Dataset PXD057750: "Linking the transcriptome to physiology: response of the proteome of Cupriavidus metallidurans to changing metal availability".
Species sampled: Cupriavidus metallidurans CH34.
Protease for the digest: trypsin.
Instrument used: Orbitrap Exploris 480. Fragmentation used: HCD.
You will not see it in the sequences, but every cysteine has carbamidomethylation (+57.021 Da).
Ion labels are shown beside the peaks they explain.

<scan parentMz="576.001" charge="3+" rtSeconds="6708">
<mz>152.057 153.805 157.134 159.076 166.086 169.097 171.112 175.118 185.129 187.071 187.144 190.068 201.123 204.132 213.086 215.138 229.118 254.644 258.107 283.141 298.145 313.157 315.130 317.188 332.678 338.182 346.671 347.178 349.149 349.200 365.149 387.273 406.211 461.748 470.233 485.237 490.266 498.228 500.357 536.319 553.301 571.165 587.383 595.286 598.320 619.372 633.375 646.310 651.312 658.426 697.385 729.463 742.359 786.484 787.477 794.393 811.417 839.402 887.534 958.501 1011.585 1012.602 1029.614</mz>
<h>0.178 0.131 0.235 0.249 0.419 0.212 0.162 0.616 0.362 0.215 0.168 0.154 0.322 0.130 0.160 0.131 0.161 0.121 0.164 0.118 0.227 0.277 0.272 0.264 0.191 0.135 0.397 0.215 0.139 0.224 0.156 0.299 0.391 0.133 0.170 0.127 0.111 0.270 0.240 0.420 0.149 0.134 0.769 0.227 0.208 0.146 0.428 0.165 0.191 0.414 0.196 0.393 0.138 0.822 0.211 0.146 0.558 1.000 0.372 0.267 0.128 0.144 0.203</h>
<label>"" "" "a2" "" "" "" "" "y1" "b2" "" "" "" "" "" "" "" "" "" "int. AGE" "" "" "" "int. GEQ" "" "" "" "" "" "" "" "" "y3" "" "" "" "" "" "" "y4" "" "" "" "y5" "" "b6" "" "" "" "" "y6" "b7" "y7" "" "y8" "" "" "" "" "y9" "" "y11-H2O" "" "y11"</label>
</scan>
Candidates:
1. LAGEQVVAATGAASLVLR (very strong)
Modifications: none | Theoretical neutral mass: 1724.9785 Da | Matched intensity: 35% | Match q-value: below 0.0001 | Taxon: Cupriavidus metallidurans | Observed mass: 1724.981 Da | Order not fixed by the main ion series: L1-A2, G3-V6, V16-L17